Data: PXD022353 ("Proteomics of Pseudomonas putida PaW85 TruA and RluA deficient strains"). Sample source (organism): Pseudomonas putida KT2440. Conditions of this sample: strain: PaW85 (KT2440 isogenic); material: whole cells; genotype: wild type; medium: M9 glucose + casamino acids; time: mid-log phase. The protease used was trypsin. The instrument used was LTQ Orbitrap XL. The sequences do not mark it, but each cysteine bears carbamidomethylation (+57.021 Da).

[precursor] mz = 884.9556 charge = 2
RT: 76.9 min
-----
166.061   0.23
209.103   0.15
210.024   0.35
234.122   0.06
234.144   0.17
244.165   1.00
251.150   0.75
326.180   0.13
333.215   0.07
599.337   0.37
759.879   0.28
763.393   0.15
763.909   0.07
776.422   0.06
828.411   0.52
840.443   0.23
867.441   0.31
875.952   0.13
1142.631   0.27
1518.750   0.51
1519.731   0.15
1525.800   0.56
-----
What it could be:
1. IHGEDAEKISDIQVSK	90%
Calculated monoisotopic mass: 1767.9003 Da
Intensity explained: 38%
Bonds covered: 5 of 15
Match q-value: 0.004
Protein: Uncharacterized protein (PP_5633, A0A140FWI6)
Protein's organism: Pseudomonas putida
Fragment ions:
  234.144 y2
  333.215 y3
  776.422 y7
  1518.750 y14
  759.879 y14(2+)
  828.411 y15(2+)
  251.150 b2
  875.952 precursor-H2O(2+)